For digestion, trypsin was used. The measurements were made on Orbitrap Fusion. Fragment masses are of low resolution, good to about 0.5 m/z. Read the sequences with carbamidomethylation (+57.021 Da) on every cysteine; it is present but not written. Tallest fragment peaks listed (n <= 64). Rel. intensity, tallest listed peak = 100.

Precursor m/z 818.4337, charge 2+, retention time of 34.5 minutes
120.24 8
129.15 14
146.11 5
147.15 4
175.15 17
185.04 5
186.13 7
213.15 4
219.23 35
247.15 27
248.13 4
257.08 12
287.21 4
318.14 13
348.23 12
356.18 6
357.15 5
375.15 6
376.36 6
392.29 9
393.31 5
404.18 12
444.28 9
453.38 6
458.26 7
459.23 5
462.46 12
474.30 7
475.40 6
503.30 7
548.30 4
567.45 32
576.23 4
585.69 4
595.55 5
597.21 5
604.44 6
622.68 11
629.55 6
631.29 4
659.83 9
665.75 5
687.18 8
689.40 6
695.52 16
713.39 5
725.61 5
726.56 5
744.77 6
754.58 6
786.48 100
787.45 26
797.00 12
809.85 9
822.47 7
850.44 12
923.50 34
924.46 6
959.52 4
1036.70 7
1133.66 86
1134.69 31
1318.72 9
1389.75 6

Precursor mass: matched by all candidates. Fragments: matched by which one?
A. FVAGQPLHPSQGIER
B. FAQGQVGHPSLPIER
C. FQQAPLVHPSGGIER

FVAGQPLHPSQGIER, candidate A.

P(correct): 99%
Peak identities: y1 (175.15) | a2 (219.23) | b2 (247.15) | y2-NH3 (287.21) | b3 (318.14) | b4 (375.15) | y8 2+ (462.46) | y4 (474.30) | b5 (503.30) | y10 2+ (567.45) | y11 2+ (631.29) | y12 2+ (659.83) | y6 (689.40) | y13 2+ or b7-H2O (695.52) | b7 (713.39) | y7 (786.48) | y7 iso1 (787.45) | a8 (822.47) | b8 (850.44) | y8 (923.50) | y8 iso1 (924.46) | y9 (1036.70) | y10 (1133.66) | y10 iso1 (1134.69) | y12 (1318.72) | y13 (1389.75)